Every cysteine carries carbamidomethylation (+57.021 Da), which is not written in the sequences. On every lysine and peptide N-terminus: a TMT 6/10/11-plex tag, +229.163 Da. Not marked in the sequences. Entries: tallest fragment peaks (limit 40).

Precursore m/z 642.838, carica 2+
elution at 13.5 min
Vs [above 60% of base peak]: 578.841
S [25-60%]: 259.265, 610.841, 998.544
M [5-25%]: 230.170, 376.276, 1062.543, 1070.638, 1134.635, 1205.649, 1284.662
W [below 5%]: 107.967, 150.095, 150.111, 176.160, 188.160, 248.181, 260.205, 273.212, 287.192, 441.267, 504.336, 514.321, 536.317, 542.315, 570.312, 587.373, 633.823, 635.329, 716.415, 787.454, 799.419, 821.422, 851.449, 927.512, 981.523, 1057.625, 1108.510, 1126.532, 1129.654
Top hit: GM[Oxidation]AEM[Oxidation]QK (0.90)
Modifications: oxidation on M2 and oxidation on M5 | Monoisotopic mass: 1283.6619 Da | Share of listed intensity explained: 23% | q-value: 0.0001 | Protein: Pyridoxal 5'-phosphate synthase subunit PdxS (pdxS, P37527) | Position in protein: 12-18 | Order taken from the database: A3-M5
Fragment annotation: 610.841 is prec-CH4SO++ | 230.170 is whole tag | 1284.662 is prec | 376.276 is y1 | 787.454 is y5-CH4SO | 587.373 is y3-CH4SO | 570.312 is b4-CH4SO | 633.823 is prec-H2O++ | 716.415 is y4-CH4SO | 504.336 is y2 | 287.192 is b1 | 851.449 is y5 | 441.267 is b3-CH4SO

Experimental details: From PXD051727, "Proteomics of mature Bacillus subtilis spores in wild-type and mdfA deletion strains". Species sampled: Bacillus subtilis PY79. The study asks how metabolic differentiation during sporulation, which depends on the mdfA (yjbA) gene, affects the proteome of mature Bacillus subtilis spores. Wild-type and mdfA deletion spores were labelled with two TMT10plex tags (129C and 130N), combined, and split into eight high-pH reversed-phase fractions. For digestion, trypsin was used. Run on Orbitrap Fusion.